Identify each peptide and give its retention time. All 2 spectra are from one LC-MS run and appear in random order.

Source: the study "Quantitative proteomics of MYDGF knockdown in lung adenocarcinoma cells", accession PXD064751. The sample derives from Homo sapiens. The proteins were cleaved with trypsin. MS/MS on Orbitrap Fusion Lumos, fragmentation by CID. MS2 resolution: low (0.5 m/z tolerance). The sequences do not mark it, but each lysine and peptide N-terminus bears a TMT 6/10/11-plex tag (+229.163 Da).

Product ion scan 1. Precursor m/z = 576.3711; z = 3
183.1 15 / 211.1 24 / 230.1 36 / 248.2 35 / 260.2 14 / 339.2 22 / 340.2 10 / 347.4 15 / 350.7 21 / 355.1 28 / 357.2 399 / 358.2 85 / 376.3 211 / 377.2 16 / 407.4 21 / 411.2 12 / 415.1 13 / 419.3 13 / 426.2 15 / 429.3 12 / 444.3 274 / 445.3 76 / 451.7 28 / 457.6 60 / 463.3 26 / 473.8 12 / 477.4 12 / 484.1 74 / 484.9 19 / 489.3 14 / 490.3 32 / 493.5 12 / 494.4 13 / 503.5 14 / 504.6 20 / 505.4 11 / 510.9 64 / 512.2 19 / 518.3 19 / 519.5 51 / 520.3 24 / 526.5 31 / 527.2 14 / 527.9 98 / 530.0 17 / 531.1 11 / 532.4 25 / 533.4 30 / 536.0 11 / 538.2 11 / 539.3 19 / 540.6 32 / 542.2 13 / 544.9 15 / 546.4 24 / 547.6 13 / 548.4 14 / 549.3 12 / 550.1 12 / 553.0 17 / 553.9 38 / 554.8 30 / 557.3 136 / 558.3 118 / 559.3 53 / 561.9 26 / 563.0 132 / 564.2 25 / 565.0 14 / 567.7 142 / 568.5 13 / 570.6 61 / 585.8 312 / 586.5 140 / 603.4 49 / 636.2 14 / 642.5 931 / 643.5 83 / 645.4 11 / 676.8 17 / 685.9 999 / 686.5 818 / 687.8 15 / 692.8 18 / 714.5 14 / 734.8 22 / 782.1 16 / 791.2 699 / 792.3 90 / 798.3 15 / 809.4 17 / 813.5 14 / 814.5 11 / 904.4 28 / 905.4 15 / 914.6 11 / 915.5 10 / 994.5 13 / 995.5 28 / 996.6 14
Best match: IM(+15.99)IPLKISPLQ 0.99
Annotated peaks:
* 339.2 = y3-H2O
* 357.2 = y3
* 358.2 = y3 13C
* 407.4 = b5++
* 444.3 = y4
* 445.3 = y4 13C
* 490.3 = b2
* 557.3 = y5
* 563.0 = y8++
* 585.8 = b6++
* 603.4 = b3
* 642.5 = b7++
* 685.9 = b8++
* 791.2 = b10++
Recorded at 42.9 min

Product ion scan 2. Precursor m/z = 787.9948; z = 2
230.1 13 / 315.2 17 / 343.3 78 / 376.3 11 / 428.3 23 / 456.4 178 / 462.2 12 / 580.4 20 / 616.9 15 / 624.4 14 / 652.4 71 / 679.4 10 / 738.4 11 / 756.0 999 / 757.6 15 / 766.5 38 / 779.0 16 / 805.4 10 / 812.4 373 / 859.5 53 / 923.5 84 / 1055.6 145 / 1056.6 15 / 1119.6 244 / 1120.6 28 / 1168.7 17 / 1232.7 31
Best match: LIPVPM(+15.99)VGFK 0.99
Annotated peaks:
* 315.2 = a1
* 343.3 = b1
* 376.3 = y1
* 428.3 = a2
* 456.4 = b2
* 580.4 = y3
* 652.4 = b4
* 923.5 = y6
* 1119.6 = y8
* 1120.6 = y8 13C
* 1232.7 = y9
Recorded at 42.0 min